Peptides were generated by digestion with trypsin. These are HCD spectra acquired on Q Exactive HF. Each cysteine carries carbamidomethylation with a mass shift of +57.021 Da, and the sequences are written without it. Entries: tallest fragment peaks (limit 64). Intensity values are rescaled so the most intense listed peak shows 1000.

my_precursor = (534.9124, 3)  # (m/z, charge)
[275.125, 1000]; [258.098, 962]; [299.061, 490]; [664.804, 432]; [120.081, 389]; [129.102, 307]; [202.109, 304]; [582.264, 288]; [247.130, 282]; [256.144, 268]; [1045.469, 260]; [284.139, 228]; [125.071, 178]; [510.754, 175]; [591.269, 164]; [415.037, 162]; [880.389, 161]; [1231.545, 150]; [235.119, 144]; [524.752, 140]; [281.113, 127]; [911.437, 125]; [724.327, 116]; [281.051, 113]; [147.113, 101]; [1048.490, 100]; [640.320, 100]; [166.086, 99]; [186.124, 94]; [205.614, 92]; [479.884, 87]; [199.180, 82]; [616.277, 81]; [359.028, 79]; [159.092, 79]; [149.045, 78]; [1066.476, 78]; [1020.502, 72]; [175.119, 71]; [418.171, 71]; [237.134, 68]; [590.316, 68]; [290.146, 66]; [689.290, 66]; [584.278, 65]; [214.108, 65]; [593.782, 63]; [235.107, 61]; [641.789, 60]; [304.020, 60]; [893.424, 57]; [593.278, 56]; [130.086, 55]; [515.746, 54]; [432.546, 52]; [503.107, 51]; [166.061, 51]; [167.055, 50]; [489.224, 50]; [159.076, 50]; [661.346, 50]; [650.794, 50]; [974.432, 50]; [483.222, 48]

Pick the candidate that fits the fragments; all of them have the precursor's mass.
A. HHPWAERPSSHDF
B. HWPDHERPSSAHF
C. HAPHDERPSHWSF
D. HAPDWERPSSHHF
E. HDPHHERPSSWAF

The answer is A.

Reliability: confident, 99%
Annotation:
120.081 immonium F
159.092 immonium W
166.086 y1
247.130 a2
275.125 b2
281.113 y2
418.171 y3
489.224 y12^3
584.278 b10-H2O^2
593.278 b10^2
593.782 b10^2+i
616.277 y10^2
640.320 internal PWAER
664.804 y11^2
689.290 y6
724.327 y12-H2O^2
974.432 y8
1045.469 y9
1231.545 y10